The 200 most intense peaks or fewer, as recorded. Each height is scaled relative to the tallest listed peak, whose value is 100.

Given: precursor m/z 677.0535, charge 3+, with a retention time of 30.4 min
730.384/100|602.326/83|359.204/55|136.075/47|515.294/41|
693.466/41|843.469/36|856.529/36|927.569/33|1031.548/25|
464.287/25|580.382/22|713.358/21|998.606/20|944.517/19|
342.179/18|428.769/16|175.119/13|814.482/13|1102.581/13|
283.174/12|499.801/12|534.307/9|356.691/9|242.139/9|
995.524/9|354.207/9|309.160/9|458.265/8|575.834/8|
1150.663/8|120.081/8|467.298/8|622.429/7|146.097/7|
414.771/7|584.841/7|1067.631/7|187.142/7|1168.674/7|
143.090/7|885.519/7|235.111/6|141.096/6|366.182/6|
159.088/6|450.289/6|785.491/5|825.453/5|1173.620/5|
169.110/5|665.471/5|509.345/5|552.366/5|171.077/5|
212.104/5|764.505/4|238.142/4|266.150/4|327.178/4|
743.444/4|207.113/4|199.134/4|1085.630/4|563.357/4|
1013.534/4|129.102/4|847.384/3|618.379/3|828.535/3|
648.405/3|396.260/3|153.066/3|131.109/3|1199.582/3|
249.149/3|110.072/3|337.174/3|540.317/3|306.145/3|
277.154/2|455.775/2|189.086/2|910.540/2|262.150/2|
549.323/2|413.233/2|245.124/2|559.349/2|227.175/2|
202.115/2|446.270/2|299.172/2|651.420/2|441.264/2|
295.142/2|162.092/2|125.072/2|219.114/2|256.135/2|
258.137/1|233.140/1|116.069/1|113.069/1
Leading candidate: APK[Carbamidomethyl]LLIYAASTLQSGVPSR
Conf.: about even
Alternative assignments: [Carbamidomethyl]-APKLLIYAASTLQSGVPSR (less likely)
The peaks do not settle the modification site.
Precursor neutral mass: 2028.139 Da
Fragment matches, taking the likeliest candidate: 730.384: y7, 602.326: y6, 359.204: y3, 136.075: imm. Y, 515.294: y5, 693.466: b6, 843.469: y8, 856.529: b7, 927.569: b8, 1031.548: y10, 464.287: b8²⁺, 580.382: b5, 713.358: y7-NH3, 998.606: b9, 944.517: y9, 342.179: y3-NH3, 428.769: b7²⁺, 175.119: y1, 1102.581: y11, 283.174: PK[Carbamidomethyl] internal, 499.801: b9²⁺, 356.691: y7-H2O²⁺, 467.298: b4, 622.429: PK[Carbamidomethyl]LLI internal, 584.841: b11-H2O²⁺, 1067.631: b10-H2O, 1168.674: b11-H2O, 785.491: PK[Carbamidomethyl]LLIY internal, 825.453: y8-H2O, 1173.620: y12, 665.471: a6, 509.345: PK[Carbamidomethyl]LL internal, 171.077: ST-H2O internal, 1085.630: b10, 563.357: b5-NH3, 1013.534: y10-H2O, 828.535: a7, 396.260: PK[Carbamidomethyl]L internal, 306.145: YAA internal, 277.154: IY internal, 455.775: b8-NH3²⁺, 189.086: ST internal, 910.540: b8-NH3, 262.150: y2, 413.233: y8-H2O²⁺, 245.124: y2-NH3, 227.175: LL internal

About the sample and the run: Material from Homo sapiens was analysed. The study tests whether human amniotic fluid glycoproteins bind the macrophage galactose-type C-type lectin (MGL, CLEC10A), a possible immunoregulatory route during pregnancy. Amniotic fluid proteins were isolated by MGL pull-down and by the GalNAc-binding lectins WFL and VVL, and identified by LC-MS/MS. MGL-isolated proteins were also separated by gel into fractions. Recorded for this sample: material: amniotic fluid. Enzyme used for proteolysis: trypsin. MS/MS acquired on Orbitrap Exploris 480.